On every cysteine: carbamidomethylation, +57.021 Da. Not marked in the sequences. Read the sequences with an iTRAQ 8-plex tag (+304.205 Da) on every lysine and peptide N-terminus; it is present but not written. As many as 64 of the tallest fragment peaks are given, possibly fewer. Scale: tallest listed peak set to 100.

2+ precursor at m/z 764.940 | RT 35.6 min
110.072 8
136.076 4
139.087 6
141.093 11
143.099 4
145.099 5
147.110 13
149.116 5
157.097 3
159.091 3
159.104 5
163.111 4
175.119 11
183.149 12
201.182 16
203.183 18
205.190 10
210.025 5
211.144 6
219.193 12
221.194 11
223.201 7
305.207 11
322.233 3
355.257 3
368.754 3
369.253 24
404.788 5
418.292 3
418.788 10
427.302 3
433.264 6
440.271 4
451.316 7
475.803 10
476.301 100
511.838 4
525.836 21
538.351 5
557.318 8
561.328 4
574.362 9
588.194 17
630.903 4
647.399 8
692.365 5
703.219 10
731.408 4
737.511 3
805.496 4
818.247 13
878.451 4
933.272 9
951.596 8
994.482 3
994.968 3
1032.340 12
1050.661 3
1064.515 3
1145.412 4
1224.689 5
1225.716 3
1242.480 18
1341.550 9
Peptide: QQMWISK [0.70]
Observed mass: 1527.865 Da
Marked peaks:
110.072 8 ?
136.076 4 ?
139.087 6 ?
141.093 11 ?
143.099 4 ?
145.099 5 ?
147.110 13 ?
149.116 5 ?
157.097 3 ?
159.091 3 imm. W
159.104 5 ?
163.111 4 ?
175.119 11 ?
183.149 12 ?
201.182 16 ?
203.183 18 ?
205.190 10 ?
210.025 5 ?
211.144 6 ?
219.193 12 ?
221.194 11 ?
223.201 7 ?
305.207 11 ?
322.233 3 ?
355.257 3 ?
368.754 3 ?
369.253 24 ?
404.788 5 ?
418.292 3 ?
418.788 10 ?
427.302 3 ?
433.264 6 b1
440.271 4 ?
451.316 7 y1
475.803 10 ?
476.301 100 ?
511.838 4 ?
525.836 21 ?
538.351 5 y2
557.318 8 ?
561.328 4 b2
574.362 9 ?
588.194 17 ?
630.903 4 ?
647.399 8 ?
692.365 5 b3
703.219 10 ?
731.408 4 ?
737.511 3 ?
805.496 4 ?
818.247 13 ?
878.451 4 b4
933.272 9 ?
951.596 8 ?
994.482 3 ?
994.968 3 ?
1032.340 12 ?
1050.661 3 ?
1064.515 3 ?
1145.412 4 ?
1224.689 5 ?
1225.716 3 ?
1242.480 18 ?
1341.550 9 ?

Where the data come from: Sample source (organism): Penaeus vannamei. Experimental condition: material: hepatopancreas; treatment: white spot syndrome virus infection; time: 12 h post infection. Proteins were cut into peptides with trypsin. MS used: Q Exactive HF.